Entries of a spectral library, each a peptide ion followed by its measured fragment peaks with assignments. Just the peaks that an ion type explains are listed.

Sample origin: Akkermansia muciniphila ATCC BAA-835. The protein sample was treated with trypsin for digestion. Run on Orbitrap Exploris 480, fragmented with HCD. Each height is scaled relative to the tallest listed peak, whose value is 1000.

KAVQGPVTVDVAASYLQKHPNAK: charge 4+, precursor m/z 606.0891
(771.408,1000) y14 2+;
(664.360,981) y12 2+;
(429.246,620) y4;
(680.410,573) b7;
(628.841,562) y11 2+;
(781.457,549) b8;
(763.445,460) b8-H2O;
(995.552,408) b10;
(484.288,406) b5;
(713.894,371) y13 2+;
(593.322,343) y10 2+;
(129.102,284) y1-H2O;
(566.305,268) y5;
(391.232,261) b8 2+;
(187.108,226) internal VD-CO;
(820.943,225) y15 2+;
(822.457,212) y7;
(871.466,200) y16 2+;
(316.150,196) internal TVD;
(215.103,190) internal VD;
(935.543,188) y8;
(694.399,159) y6;
(382.226,152) b8-H2O 2+;
(1185.641,150) y10;
(286.140,122) internal DVA;
(549.806,120) y9 2+;
(200.139,118) b2;
(427.268,111) b4;
(291.174,107) b6 2+;
(762.900,107) y14-NH3 2+;
(1098.600,101) y9;
(498.280,99) b10 2+;
(762.407,94) y14-H2O 2+;
(136.075,93) imm Y;
(201.123,92) y2-NH3;
(880.530,87) b9;
(663.387,85) b7-NH3;
(467.262,84) b5-NH3;
(1256.675,83) y11;
(655.846,82) y12-NH3 2+;
(805.434,75) y7-NH3;
(299.209,66) b3;
(468.271,66) y8 2+;
(655.353,65) y12-H2O 2+;
(620.329,62) y11-NH3 2+;
(431.760,62) b9-H2O 2+;
(357.178,61) internal DVAA;
(228.133,60) internal VQ
Probability: 0.99

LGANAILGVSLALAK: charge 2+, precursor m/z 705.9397
(871.562,1000) y9;
(758.478,747) y8;
(984.647,438) y10;
(427.230,324) b5;
(410.203,291) b5-NH3;
(314.146,189) internal GANA;
(602.388,172) y6;
(1055.685,169) y11;
(540.315,151) b6;
(171.113,147) b2;
(523.286,146) b6-NH3;
(129.102,137) y1-H2O;
(356.193,105) b4;
(402.271,102) y4;
(399.234,100) a5;
(339.165,93) b4-NH3;
(512.321,91) a6;
(701.461,88) y7;
(299.171,87) internal NAI;
(331.234,86) y3;
(186.088,83) internal AN;
(1169.729,81) y12;
(242.150,80) b3;
(257.124,76) internal ANA;
(243.109,71) internal GAN;
(218.150,70) y2;
(147.113,49) y1;
(612.373,48) y13-NH3 2+;
(515.353,48) y5;
(1297.785,40) y14;
(653.403,34) b7;
(158.093,28) internal AN-CO;
(409.219,27) b5-H2O;
(143.118,24) a2;
(385.245,23) y4-NH3;
(370.211,23) internal ANAI
Probability: 0.99

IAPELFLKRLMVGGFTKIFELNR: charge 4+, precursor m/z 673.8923
(628.111,1000) y21 4+ iso1;
(627.860,903) y21 4+;
(836.817,732) y21 3+;
(678.356,498) y5;
(157.133,295) a2;
(761.445,261) y19 3+;
(791.445,258) y6;
(185.128,240) b2;
(860.495,214) y22 3+;
(227.103,213) internal PE;
(804.464,185) y20 3+;
(723.748,176) y18 3+;
(120.081,124) imm F;
(531.290,104) y4;
(199.108,97) internal PE-CO;
(340.186,94) internal PEL;
(646.119,80) y22 4+ iso2;
(402.246,72) y3;
(645.621,69) y22 4+;
(645.871,62) y22 4+ iso1;
(175.119,59) y1;
(1085.126,58) y18 2+;
(690.892,53) y12 2+;
(641.352,49) y11 2+;
(919.540,49) y7;
(487.255,49) internal PELF;
(230.149,46) internal TK;
(1011.600,45) y17 2+;
(637.034,37) y16 3+;
(1141.651,37) y19 2+;
(955.037,36) y16 2+;
(1020.587,35) y8;
(951.551,34) b17 2+
Probability: 0.99